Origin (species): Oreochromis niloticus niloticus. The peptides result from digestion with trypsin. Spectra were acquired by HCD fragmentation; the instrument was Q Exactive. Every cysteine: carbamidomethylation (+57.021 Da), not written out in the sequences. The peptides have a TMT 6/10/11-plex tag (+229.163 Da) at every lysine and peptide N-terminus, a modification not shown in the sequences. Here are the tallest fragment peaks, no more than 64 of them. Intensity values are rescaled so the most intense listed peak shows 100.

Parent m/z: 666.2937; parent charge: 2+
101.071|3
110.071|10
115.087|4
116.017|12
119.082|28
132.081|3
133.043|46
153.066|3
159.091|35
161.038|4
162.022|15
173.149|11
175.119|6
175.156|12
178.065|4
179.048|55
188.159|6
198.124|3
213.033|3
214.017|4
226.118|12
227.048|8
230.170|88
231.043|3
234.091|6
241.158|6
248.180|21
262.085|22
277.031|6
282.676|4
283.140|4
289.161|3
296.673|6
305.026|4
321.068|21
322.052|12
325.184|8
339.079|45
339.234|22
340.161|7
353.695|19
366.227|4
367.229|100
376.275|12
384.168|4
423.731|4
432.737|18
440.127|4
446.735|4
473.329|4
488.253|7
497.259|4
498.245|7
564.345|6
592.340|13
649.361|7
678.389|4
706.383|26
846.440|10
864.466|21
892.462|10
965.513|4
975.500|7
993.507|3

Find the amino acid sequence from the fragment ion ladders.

Precursor: m/z 666.2937; charge: 2+; neutral mass: 1330.573 Da.

Take water plus a proton (19.018) as the start and read the y series from the C-terminus:
y1 179.048: +160.030 = C(+57.02)
y2 339.079: +160.031 = C(+57.02)
y3 440.127: +101.048 = T
From the last y ion to the intact peptide (MH+): 891.45 = a gap, not read here

b fragments, read from the N-terminus, starting with one proton (1.007):
b1 367.229: +366.222 = H with the terminal +229.16
b3 592.340: +225.111 = possibly P + Q (order not shown)
b4 649.361: +57.021 = G
b5 706.383: +57.022 = G
b6 892.462: +186.079 = W
b7 993.507: +101.045 = T
Going from the last b ion to the whole peptide (MH+ minus water): 320.06 = maybe C(+57.02) + C(+57.02)

Result: H{225.111}GGWTCC, incomplete where a mass is shown.

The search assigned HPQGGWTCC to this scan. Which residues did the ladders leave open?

225.111 = PQ (calculated 225.111)
Calculated mass 1330.575 Da; observed 1330.573 Da.

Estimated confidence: 0.99
Explained peaks: 101.071 = immonium Q | 110.071 = immonium H | 133.043 = immonium C(cam) | 159.091 = immonium W | 161.038 = y1-H2O | 179.048 = y1 | 198.124 = int. PQ-CO | 226.118 = int. PQ | 230.170 = intact tag | 234.091 = int. TC-CO | 262.085 = int. TC | 283.140 = int. PQG | 321.068 = y2-H2O | 325.184 = b4++ | 339.079 = y2 | 339.234 = a1 | 340.161 = int. PQGG | 353.695 = b5++ | 367.229 = b1 | 440.127 = y3 | 446.735 = b6++ | 488.253 = b7-H2O++ | 497.259 = b7++ | 564.345 = a3 | 592.340 = b3 | 649.361 = b4 | 678.389 = a5 | 706.383 = b5 | 864.466 = a6 | 892.462 = b6 | 965.513 = a7 | 975.500 = b7-H2O | 993.507 = b7